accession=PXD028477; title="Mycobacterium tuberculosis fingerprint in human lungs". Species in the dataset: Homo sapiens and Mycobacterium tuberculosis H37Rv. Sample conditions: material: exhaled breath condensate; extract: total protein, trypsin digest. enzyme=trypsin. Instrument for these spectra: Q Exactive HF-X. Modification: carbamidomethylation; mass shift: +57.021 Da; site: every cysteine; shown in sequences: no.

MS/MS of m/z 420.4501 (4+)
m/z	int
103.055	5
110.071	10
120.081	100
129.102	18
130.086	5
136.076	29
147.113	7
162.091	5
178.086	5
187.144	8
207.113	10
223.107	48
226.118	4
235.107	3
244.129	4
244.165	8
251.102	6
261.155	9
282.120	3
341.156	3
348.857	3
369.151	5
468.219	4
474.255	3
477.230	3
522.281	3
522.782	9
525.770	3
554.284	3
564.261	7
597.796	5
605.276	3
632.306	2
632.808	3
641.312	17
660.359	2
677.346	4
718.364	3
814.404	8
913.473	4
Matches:
1. FSYSSGHVHLSSENK | 99%
Chemical formula: C73H107N21O25
Calculated mass: 1677.7747 Da
Mass error: -2.0 ppm
Backbone bonds with an ion: 12 of 14
Protein: Complement C5 (C5, P01031)
Residues: 64-78
Assignments:
120.08 → F immonium
223.11 → internal SY-CO
136.08 → Y immonium
129.10 → y1-H2O+
641.31 → y12++
207.11 → a2+
110.07 → H immonium
261.16 → y2+
814.40 → y7+
564.26 → y5+
147.11 → y1+
251.10 → internal SY
597.80 → y11++
130.09 → y1-NH3+
369.15 → internal SSGH
677.35 → y6+
913.47 → y8+
244.13 → y2-NH3+
477.23 → y4+
554.28 → y10++
282.12 → internal SGH
235.11 → b2+
632.81 → y12-H2O++ M+1
525.77 → y9++
632.31 → y12-H2O++